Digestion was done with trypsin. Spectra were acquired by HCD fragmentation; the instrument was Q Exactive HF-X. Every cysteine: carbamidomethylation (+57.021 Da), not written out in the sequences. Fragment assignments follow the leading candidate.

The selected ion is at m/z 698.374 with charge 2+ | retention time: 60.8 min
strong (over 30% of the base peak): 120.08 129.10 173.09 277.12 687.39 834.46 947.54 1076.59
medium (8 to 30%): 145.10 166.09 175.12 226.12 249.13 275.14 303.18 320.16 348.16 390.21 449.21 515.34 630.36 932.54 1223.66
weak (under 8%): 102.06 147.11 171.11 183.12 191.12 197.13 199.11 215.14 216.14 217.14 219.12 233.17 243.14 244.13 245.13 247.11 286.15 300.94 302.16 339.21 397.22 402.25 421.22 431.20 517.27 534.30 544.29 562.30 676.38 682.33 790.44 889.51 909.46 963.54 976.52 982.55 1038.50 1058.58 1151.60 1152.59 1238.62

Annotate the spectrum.
y(1) = 175.12 | y(2) = 303.18 | y(3) = 402.25 | y(4) = 515.34 | y(5) = 630.36 | y(6) = 687.39 | y(7) = 834.46 | y(8) = 947.54 | y(9) = 1076.59 | y(10) = 1223.66 | b(2) = 173.09 | b(3) = 320.16 | b(4) = 449.21 | b(5) = 562.30 | y(2)-NH3 = 286.15 | y(9)-H2O = 1058.58 | b(3)-H2O = 302.16 | b(4)-H2O = 431.20 | b(5)-H2O = 544.29 | a(2) = 145.10 | a(4) = 421.22 | a(5) = 534.30 | int. AF-CO = 191.12 | int. EL-CO = 215.14 | int. AF = 219.12 | int. EL = 243.14 | int. FE-CO = 249.13 | int. FE = 277.12 | int. AFE = 348.16 | int. FEL = 390.21 | Imm-E = 102.06 | Imm-F = 120.08

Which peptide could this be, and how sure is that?
TAFELFGDLVQR (confident, 99%)

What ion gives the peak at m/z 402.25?
The signal at m/z 402.25 is annotated y(3): the last 3 residues (VQR), charge 1+.

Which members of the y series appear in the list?
y1, y2, y3, y4, y5, y6, y7, y8, y9 and y10.